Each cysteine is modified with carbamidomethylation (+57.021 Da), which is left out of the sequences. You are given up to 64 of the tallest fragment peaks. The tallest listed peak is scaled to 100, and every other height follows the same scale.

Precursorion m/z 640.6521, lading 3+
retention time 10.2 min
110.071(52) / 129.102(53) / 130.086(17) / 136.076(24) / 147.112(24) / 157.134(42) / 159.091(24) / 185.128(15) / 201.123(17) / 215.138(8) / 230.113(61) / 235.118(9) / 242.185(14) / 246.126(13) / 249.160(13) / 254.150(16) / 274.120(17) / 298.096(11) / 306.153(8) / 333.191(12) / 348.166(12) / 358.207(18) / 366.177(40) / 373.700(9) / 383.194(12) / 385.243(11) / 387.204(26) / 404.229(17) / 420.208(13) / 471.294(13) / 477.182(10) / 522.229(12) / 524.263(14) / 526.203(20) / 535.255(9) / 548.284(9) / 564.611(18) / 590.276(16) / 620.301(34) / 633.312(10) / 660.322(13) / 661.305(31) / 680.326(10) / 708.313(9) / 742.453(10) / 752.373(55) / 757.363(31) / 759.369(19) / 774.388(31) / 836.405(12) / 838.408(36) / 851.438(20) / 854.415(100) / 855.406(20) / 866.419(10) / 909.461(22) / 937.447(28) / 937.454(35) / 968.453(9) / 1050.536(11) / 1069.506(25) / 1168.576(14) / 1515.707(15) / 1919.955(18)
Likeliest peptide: DLHCLLVTNPHTDAWK
Chance of being right: 99%
Modified residues: only the fixed ones
Chemical formula: C85H130N24O25S
Theoretical neutral mass: 1918.9360 Da
Precursor error: -0.8 ppm
Share of listed intensity explained: 53%
Bonds covered: 12 of 15
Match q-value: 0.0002
Neutral mass: 1918.934 Da
Stretches of unproven order: D1-L2, T12-D13
Fragment ions:
110.071(52) <imm. H> / 129.102(53) <y(1)-H2O> / 130.086(17) <y(1)-NH3> / 136.076(24) <unknown> / 147.112(24) <y(1)> / 157.134(42) <unknown> / 159.091(24) <imm. W> / 185.128(15) <unknown> / 201.123(17) <a(2)> / 215.138(8) <unknown> / 230.113(61) <unknown> / 235.118(9) <internal-PH> / 242.185(14) <unknown> / 246.126(13) <internal-CL-CO> / 249.160(13) <unknown> / 254.150(16) <unknown> / 274.120(17) <internal-CL> / 298.096(11) <internal-HC> / 306.153(8) <unknown> / 333.191(12) <y(2)> / 348.166(12) <b(3)-H2O> / 358.207(18) <unknown> / 366.177(40) <b(3)> / 373.700(9) <unknown> / 383.194(12) <unknown> / 385.243(11) <unknown> / 387.204(26) <y(3)-NH3> / 404.229(17) <y(3)> / 420.208(13) <unknown> / 471.294(13) <unknown> / 477.182(10) <unknown> / 522.229(12) <internal-PHTDA> / 524.263(14) <internal-LHCL> / 526.203(20) <b(4)> / 535.255(9) <y(9)²⁺> / 548.284(9) <unknown> / 564.611(18) <y(14)³⁺> / 590.276(16) <unknown> / 620.301(34) <y(5)> / 633.312(10) <unknown> / 660.322(13) <unknown> / 661.305(31) <unknown> / 680.326(10) <unknown> / 708.313(9) <internal-PHTDAW> / 742.453(10) <unknown> / 752.373(55) <b(6)> / 757.363(31) <y(6)> / 759.369(19) <unknown> / 774.388(31) <unknown> / 836.405(12) <y(7)-H2O> / 838.408(36) <unknown> / 851.438(20) <b(7)> / 854.415(100) <y(7)> / 855.406(20) <unknown> / 866.419(10) <unknown> / 909.461(22) <unknown> / 937.447(28) <unknown> / 937.454(35) <unknown> / 968.453(9) <y(8)> / 1050.536(11) <unknown> / 1069.506(25) <y(9)> / 1168.576(14) <y(10)> / 1515.707(15) <unknown> / 1919.955(18) <unknown>

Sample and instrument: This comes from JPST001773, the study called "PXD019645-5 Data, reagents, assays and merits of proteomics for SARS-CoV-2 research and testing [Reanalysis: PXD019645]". The peptides result from digestion with trypsin. Instrument of acquisition: Orbitrap Fusion Lumos.